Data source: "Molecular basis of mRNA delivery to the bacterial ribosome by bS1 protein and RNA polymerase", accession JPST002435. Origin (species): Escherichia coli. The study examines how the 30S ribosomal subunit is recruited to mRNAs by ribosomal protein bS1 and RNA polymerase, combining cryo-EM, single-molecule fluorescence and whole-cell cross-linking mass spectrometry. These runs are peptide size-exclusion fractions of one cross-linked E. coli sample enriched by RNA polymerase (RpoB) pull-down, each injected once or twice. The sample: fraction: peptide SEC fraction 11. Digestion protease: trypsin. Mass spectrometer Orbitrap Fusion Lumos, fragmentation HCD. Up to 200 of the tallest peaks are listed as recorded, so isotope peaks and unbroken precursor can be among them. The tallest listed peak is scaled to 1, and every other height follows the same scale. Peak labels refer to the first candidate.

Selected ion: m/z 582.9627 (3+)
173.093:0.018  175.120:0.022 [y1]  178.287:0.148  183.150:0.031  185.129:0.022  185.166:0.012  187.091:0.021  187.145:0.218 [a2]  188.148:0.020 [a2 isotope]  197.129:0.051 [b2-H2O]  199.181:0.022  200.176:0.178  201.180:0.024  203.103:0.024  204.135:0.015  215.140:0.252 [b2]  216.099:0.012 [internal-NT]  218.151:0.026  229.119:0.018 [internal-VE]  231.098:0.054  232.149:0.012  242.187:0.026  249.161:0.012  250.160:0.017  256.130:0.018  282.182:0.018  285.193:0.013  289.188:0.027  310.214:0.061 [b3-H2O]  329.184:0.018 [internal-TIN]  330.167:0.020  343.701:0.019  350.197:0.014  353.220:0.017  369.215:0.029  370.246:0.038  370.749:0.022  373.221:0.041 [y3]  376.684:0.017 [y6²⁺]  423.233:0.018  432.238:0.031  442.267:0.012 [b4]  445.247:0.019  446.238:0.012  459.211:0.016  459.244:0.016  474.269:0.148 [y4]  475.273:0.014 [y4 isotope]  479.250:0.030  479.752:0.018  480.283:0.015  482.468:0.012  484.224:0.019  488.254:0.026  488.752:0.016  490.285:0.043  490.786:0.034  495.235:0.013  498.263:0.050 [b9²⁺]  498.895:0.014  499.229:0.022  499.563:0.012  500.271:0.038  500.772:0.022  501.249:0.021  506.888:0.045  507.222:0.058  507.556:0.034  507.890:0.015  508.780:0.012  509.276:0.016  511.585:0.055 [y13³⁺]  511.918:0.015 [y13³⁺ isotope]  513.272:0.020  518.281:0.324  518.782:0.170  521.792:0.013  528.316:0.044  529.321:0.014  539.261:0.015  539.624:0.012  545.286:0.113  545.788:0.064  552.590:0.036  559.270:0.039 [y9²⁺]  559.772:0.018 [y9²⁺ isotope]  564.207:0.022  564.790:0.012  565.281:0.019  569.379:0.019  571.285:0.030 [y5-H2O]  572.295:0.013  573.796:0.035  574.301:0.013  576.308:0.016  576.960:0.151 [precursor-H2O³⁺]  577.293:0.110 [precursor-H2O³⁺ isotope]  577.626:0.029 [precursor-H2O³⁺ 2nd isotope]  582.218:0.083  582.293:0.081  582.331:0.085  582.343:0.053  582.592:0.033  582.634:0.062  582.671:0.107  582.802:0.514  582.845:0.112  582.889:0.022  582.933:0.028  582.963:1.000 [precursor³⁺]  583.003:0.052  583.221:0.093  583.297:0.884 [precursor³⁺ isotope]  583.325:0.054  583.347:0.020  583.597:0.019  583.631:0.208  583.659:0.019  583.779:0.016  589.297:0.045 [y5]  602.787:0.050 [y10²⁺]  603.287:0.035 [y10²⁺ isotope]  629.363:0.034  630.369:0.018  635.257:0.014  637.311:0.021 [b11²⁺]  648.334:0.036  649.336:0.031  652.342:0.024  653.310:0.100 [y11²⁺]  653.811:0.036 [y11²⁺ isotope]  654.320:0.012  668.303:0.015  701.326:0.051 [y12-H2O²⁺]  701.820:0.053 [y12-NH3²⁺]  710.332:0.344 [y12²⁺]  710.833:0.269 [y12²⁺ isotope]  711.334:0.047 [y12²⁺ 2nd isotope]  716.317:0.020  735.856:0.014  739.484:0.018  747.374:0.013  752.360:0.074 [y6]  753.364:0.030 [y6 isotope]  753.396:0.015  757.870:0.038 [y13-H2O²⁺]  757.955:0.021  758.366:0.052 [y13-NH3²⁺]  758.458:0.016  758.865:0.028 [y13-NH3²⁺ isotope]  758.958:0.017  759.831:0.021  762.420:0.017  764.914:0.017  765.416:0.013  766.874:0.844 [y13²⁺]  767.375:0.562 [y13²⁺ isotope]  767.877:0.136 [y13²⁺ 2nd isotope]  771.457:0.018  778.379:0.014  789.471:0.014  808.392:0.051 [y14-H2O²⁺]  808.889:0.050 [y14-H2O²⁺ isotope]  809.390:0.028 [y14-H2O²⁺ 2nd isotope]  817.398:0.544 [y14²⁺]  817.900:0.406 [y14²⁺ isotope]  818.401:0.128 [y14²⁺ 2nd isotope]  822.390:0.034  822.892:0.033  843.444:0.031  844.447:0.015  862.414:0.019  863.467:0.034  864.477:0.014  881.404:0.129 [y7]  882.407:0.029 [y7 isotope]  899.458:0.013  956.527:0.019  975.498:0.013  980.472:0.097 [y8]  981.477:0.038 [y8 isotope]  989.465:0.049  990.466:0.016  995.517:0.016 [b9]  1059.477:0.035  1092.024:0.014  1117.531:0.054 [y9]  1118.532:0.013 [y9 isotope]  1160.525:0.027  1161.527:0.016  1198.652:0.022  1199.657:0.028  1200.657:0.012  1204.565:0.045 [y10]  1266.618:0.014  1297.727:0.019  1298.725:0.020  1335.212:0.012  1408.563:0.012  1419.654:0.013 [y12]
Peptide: ITINTSHVEYDTPTR, very strong
Mods: none | Theoretical neutral mass: 1745.8584 Da | Matched intensity: 60% | Bonds covered: 13 of 14 | Source protein: Elongation factor Tu (tufA, P0A6N3) | Organism: Escherichia coli | Neutral mass: 1745.866 Da | Cleavage: one end was not made by the enzyme | Order taken from the database: P13-T14